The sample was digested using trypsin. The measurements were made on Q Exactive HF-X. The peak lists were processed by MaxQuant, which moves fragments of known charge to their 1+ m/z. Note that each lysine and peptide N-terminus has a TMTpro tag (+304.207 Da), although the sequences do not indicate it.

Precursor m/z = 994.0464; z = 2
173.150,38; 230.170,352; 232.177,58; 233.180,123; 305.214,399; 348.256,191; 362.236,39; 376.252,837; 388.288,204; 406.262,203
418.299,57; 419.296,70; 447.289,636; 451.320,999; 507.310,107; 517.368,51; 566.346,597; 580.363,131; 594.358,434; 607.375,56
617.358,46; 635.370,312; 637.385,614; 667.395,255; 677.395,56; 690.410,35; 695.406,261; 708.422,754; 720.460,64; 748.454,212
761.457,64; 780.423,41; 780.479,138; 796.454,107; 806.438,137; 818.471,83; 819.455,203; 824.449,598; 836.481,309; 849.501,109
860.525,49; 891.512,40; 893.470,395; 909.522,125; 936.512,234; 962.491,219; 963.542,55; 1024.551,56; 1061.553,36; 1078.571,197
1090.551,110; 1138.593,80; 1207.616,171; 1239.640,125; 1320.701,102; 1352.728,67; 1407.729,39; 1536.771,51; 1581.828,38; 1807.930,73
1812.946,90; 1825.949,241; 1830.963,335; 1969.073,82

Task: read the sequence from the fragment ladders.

Neutral mass 1986.078 Da (precursor m/z 994.0464, 2+).

y ladder, read from the C-terminal end, beginning with water plus a proton (19.018):
y1 451.320: +432.302 = K(+304.21)
y2 580.363: +129.043 = E
y3 667.395: +87.032 = S
y4 780.479: +113.084 = L/I
y5 909.522: +129.043 = E
y6 1024.551: +115.029 = D
y7 1138.593: +114.042 = N
y8 1239.640: +101.047 = T
y9 1352.728: +113.088 = L/I
y11 1581.828: +229.100 = possibly Q + T
Step from the last y ion to MH+: 405.26 = T with the terminal +304.21

The b-ion series, read from the N-terminus, with a start of 1.007 (one proton):
b1 406.262: +405.255 = T with the terminal +304.21
b2 507.310: +101.048 = T
b3 635.370: +128.060 = Q
b4 748.454: +113.084 = L/I
b5 849.501: +101.047 = T
b6 963.542: +114.041 = N
b7 1078.571: +115.029 = D
b8 1207.616: +129.045 = E
b9 1320.701: +113.085 = L/I
b10 1407.729: +87.028 = S
b11 1536.771: +129.042 = E
Subtracting water and the last b ion from MH+: 432.30 = K(+304.21)

Assigned peptide TTQLTNDELSEK, theoretical mass 1986.077 Da. The ladders do not distinguish L from I.

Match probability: 99%
Peak annotations: 305.214 intact tag; 406.262 b1+; 451.320 y1+; 507.310 b2+; 580.363 y2+; 607.375 a3+; 617.358 b3-H2O+; 635.370 b3+; 667.395 y3+; 720.460 a4+; 748.454 b4+; 780.479 y4+; 849.501 b5+; 891.512 y5-H2O+; 909.522 y5+; 963.542 b6+; 1024.551 y6+; 1061.553 b7-NH3+; 1078.571 b7+; 1138.593 y7+; 1207.616 b8+; 1239.640 y8+; 1320.701 b9+; 1352.728 y9+; 1407.729 b10+; 1536.771 b11+; 1581.828 y11+